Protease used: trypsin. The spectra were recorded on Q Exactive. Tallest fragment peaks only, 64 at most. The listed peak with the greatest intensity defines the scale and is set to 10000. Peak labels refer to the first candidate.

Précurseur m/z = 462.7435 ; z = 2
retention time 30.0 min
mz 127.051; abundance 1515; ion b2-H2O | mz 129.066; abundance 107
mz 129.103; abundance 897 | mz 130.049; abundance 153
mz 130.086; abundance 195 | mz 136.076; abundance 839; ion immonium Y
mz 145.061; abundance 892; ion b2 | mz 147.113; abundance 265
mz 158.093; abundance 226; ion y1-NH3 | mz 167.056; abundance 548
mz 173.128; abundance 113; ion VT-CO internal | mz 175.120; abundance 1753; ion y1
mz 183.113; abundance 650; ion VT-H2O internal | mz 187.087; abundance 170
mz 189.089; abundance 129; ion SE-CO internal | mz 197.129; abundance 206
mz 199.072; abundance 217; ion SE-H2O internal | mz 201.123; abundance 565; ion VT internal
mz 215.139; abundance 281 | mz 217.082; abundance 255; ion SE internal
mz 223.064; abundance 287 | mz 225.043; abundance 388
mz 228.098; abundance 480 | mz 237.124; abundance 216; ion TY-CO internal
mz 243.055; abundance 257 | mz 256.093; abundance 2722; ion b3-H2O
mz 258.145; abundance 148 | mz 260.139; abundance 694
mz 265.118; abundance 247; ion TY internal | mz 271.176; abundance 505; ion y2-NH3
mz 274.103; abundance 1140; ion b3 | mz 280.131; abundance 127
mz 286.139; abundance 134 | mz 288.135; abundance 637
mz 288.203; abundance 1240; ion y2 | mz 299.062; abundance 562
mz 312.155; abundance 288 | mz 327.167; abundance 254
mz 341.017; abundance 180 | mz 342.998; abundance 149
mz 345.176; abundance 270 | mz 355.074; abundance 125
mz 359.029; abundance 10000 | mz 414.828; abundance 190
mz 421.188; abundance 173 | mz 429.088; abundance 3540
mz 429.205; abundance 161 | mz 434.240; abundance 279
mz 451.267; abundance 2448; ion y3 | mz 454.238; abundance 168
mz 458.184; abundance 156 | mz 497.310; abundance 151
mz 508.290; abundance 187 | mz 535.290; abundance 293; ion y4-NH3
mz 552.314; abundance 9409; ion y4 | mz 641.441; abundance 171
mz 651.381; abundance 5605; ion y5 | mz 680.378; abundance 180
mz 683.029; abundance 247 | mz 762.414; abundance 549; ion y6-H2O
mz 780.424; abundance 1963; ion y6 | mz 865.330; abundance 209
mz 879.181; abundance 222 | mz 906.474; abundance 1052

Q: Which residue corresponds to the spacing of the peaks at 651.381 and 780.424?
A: The gap comes to 129.043. The residue that fits is glutamate (E), residue mass 129.043.

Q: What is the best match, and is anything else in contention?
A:
#1 GSEVTYLR | 0.99

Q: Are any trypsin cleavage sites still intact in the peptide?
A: Count: 0.

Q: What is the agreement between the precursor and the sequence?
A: Since the calculated m/z is 462.7429, the error works out to +1.3 ppm.

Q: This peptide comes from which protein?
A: Arabinogalactan protein (PF3D7_1368900, A0A5K1K9A4), residues 20 to 27.